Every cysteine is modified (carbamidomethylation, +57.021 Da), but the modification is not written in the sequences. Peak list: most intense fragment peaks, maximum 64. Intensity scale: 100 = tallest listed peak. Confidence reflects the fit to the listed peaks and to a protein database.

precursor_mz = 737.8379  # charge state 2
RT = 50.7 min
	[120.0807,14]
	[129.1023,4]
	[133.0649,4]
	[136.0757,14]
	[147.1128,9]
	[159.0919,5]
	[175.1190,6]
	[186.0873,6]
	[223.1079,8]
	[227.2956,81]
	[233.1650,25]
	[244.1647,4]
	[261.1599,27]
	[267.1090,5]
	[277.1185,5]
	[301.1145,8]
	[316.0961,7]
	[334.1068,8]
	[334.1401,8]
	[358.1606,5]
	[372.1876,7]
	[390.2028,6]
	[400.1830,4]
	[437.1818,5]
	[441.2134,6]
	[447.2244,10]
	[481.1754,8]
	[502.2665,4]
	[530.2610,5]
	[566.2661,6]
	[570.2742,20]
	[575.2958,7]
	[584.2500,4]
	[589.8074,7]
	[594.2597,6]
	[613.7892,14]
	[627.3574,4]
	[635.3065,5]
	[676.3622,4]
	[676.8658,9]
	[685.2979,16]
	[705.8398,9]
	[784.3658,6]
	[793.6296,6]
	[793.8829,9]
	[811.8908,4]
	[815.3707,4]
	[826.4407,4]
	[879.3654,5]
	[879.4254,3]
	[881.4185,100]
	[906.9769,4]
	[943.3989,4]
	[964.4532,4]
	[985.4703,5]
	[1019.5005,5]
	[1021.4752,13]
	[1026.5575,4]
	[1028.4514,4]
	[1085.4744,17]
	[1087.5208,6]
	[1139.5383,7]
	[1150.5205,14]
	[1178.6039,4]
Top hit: unidentified
Observed mass: 1473.661 Da

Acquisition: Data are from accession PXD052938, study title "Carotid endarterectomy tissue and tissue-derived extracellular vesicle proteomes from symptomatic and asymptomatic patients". Sample organism: Homo sapiens. Enzyme: trypsin. Instrument: Orbitrap Exploris 480; fragmentation: HCD.